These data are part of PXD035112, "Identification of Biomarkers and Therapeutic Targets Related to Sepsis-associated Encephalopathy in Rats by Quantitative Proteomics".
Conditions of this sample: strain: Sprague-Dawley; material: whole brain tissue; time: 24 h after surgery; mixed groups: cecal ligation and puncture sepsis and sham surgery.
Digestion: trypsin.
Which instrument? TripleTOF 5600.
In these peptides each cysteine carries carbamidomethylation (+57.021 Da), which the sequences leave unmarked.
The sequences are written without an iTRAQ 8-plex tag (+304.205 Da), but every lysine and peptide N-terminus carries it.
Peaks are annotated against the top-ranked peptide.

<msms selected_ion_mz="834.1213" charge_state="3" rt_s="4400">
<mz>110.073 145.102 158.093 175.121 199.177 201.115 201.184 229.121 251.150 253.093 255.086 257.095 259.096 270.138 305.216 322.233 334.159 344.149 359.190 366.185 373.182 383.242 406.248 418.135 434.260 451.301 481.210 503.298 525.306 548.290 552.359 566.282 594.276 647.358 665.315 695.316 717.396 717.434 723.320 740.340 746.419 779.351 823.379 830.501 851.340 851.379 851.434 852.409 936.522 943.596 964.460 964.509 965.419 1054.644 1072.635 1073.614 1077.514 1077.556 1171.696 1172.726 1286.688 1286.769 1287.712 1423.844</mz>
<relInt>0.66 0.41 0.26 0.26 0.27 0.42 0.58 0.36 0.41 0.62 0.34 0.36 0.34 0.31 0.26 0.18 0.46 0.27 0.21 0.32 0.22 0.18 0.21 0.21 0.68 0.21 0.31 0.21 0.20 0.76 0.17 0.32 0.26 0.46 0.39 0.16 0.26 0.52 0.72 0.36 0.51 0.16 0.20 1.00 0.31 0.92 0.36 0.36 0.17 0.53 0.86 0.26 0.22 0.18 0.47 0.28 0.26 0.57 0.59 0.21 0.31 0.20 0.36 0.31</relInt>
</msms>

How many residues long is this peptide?
It contains 19 residues.

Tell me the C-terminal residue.
Residue: arginine (R).

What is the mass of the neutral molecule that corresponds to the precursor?
Using (m/z − 1.00728) × 3, the mass is 2499.342 Da.

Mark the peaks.
175.121: y1 +R, 717.434: y7, 830.501: y8 +L, 943.596: y9 +L, 1072.635: y10 +E, 1171.696: y11 +V, 434.260: b1 +E, 594.276: b2 +C, 723.320: b3 +E, 851.379: b4 +Q, 964.460: b5 +I, 1077.556: b6 +L, 665.315: b8^2 +HD, 158.093: y1-NH3, 1054.644: y10-H2O, 566.282: a2, 695.316: a3, 359.190: internal SSLA, 418.135: internal CEQ, 110.073: imm(H)

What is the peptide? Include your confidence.
ECEQILHDVELLSSLALAR
How sure: very strong
Runners-up: -

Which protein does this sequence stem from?
Alpha-mannosidase 2C1 (Man2c1, P21139), residues 534 to 552.

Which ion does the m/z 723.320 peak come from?
m/z 723.320 is identified as b3, representing the first 3 residues (ECE), charge 1+.

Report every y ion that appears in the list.
y1, y7, y8, y9, y10 and y11.